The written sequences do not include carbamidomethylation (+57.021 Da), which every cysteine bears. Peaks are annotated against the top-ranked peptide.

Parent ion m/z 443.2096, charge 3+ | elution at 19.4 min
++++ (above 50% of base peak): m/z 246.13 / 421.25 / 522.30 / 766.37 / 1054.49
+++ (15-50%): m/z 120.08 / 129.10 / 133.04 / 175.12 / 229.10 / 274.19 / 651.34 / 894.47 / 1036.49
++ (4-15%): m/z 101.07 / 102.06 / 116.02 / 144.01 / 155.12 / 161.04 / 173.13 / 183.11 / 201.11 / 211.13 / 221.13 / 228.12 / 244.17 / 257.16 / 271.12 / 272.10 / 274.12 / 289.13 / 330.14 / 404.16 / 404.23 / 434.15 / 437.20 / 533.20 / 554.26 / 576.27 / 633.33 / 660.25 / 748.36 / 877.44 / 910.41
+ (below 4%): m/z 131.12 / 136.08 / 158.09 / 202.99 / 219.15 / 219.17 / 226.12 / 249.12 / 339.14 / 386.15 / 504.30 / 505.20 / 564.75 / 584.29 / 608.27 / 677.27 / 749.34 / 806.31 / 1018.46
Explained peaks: 175.12 = y1 | 274.19 = y2 | 421.25 = y3 | 211.13 = y3++ | 522.30 = y4 | 651.34 = y5 | 766.37 = y6 | 894.47 = y7 | 1054.49 = y8 | 584.29 = y9++ | 274.12 = b2 | 434.15 = b3 | 677.27 = b5 | 339.14 = b5++ | 806.31 = b6 | 158.09 = y1-NH3 | 257.16 = y2-NH3 | 404.23 = y3-NH3 | 504.30 = y4-H2O | 633.33 = y5-H2O | 748.36 = y6-H2O | 749.34 = y6-NH3 | 877.44 = y7-NH3 | 1036.49 = y8-H2O | 660.25 = b5-NH3 | 330.14 = b5-H2O++ | 133.04 = a1 | 246.13 = a2 | 437.20 = p-H2O+++ | 221.13 = TF-CO internal | 249.12 = TF internal | 289.13 = CK internal | 404.16 = CKD internal | 533.20 = CKDE internal | 102.06 = immonium E | 120.08 = immonium F
Peptide call: CICKDETFVR
How sure: very strong, 99%
Theoretical neutral mass: 1326.6060 Da; Share of listed intensity explained: 78%; Bonds covered: 9 of 9; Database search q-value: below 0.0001; Observed mass: 1326.607 Da

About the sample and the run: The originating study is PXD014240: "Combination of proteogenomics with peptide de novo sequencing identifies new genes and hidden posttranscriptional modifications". The sample was taken from Sordaria macrospora. Sample conditions: strain: R19027 (wild type); genotype: wild type; genome: PRJNA391581; material: mycelium; time: 7 days; medium: BMM liquid medium; method: trypsin digestion, pH 8. Proteolysis: trypsin.